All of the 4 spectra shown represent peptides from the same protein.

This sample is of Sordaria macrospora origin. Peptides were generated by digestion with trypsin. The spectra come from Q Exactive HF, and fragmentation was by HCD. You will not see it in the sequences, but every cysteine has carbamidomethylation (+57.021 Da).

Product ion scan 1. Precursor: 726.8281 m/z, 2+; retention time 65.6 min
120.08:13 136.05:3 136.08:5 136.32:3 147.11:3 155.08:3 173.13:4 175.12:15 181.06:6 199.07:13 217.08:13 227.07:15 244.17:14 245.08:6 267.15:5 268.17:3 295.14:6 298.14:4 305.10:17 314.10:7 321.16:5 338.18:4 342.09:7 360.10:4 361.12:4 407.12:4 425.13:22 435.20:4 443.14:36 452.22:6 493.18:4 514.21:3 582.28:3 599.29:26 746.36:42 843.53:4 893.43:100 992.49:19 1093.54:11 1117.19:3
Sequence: EDDTVFFFNYR
Assignment confidence: confident, 99%
Identified fragments: F immonium (120.08), Y immonium (136.08), y1 (175.12), a2 (217.08), b2-H2O (227.07), b2 (245.08), FF-CO internal (267.15), FF internal (295.14), y2-NH3 (321.16), y2 (338.18), b3-H2O (342.09), b3 (360.10), y3-NH3 (435.20), b4-H2O (443.14), y3 (452.22), y4-NH3 (582.28), y4 (599.29), y5 (746.36), y6 (893.43), y7 (992.49), y8 (1093.54)

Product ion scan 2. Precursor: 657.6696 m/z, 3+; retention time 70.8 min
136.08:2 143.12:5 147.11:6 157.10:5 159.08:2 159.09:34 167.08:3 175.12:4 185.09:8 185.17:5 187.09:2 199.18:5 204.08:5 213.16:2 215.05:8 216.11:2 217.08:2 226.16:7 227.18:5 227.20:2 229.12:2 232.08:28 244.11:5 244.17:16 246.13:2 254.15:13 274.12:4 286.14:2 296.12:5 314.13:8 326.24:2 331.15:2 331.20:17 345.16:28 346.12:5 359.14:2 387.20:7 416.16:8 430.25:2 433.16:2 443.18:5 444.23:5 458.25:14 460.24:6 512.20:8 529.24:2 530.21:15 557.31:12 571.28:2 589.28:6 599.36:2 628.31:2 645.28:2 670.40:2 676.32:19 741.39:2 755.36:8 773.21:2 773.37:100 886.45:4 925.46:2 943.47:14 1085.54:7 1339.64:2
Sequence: ACLIVIDGWGIPSEESPK
Assignment confidence: confident, 99%
Identified fragments: y1 (147.11), y3-H2O++ (157.10), W immonium (159.09), PS-H2O internal (167.08), PS internal (185.09), IV-CO internal (185.17), LI-CO internal (199.18), a2 (204.08), IV internal (213.16), GW-CO internal (216.11), SE internal (217.08), y2-H2O (226.16), LI internal (227.18), ID internal (229.12), b2 (232.08), GW internal (244.11), y2 (244.17), CL-CO internal (246.13), CL internal (274.12), y5-H2O++ (286.14), PSE-H2O internal (296.12), PSE internal (314.13), LIV internal (326.24), y3 (331.20), b3 (345.16), SEE internal (346.12), DGW internal (359.14), DGWG internal (416.16), a4 (430.25), SEES internal (433.16), PSEE internal (443.18), b4 (458.25), y4 (460.24), PSEES internal (530.21), b5 (557.31), y5-H2O (571.28), y5 (589.28), b6 (670.40), y6 (676.32), y7-H2O (755.36), y7 (773.37), y8 (886.45), y9-H2O (925.46), y9 (943.47), b10 (1085.54)

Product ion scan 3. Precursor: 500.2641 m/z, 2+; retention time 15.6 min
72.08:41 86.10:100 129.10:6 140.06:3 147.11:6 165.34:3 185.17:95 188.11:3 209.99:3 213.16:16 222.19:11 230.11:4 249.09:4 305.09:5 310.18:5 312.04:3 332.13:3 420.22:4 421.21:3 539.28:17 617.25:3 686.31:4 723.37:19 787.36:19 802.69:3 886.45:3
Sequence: LVTM[+15.9949]TQYK
Assignment confidence: confident, 99%
Identified fragments: V immonium (72.08), L/I immonium (86.10), y1-H2O (129.10), y1 (147.11), a2 (185.17), b2 (213.16), TQ internal (230.11), TM[+15.9949] internal (249.09), y2 (310.18), y3-H2O (420.22), y3-NH3 (421.21), y4 (539.28), y5 (686.31), y6-CH4SO (723.37), y6 (787.36)

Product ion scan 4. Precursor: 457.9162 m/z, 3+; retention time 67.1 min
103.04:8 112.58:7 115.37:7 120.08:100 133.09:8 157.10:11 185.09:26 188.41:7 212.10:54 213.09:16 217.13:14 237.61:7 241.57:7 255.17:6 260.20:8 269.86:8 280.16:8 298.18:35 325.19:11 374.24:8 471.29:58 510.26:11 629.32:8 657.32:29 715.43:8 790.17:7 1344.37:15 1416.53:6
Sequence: SPLPDFPFPNIK
Assignment confidence: confident, 99%
Identified fragments: F immonium (120.08), a2 (157.10), b2 (185.09), PN internal (212.10), PD internal (213.09), y2 (260.20), b3-H2O (280.16), b3 (298.18), PNI internal (325.19), y3 (374.24), y4 (471.29), b5 (510.26), a6 (629.32), b6 (657.32)

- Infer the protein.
  2,3-bisphosphoglycerate-independent phosphoglycerate mutase (SMACR_03693, A0A8S9A4J1).

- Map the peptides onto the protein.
  ACLIVIDGWGIPSEESPK (7-24), EDDTVFFFNYR (252-262), SPLPDFPFPNIK (279-290), LVTMTQYK (291-298).

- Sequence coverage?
  covered=49; length=519 residues; coverage=9%